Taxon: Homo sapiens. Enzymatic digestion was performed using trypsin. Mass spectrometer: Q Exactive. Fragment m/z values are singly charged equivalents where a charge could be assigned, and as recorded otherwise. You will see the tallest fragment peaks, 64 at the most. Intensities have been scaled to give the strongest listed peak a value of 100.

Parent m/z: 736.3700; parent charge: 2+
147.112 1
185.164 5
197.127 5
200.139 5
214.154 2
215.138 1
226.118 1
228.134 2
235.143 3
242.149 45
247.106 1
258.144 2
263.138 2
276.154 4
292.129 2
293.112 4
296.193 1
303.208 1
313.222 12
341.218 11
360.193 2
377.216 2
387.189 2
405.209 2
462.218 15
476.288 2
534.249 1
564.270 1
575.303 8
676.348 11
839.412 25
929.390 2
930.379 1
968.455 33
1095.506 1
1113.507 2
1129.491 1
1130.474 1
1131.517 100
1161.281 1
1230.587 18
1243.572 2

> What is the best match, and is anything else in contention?
AGLVYEYTLGEEK
Chance of being right: 0.99

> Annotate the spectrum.
y(1) (147.112), int. TL-H2O (197.127), a(3) (214.154), int. TL (215.138), int. VY-CO (235.143), b(3) (242.149), y(2)-H2O (258.144), int. VY (263.138), y(2) (276.154), int. YE (293.112), a(4) (313.222), b(4) (341.218), y(3)-H2O (387.189), y(4) (462.218), y(5) (575.303), y(6) (676.348), y(7) (839.412), y(8) (968.455), y(9)-H2O (1113.507), y(9) (1131.517), y(10) (1230.587)

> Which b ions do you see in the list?
b3 and b4.

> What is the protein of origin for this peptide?
T-complex protein 1 subunit zeta (CCT6A, P40227), residues 347 to 359; the same sequence is also encoded elsewhere (other genes: 1).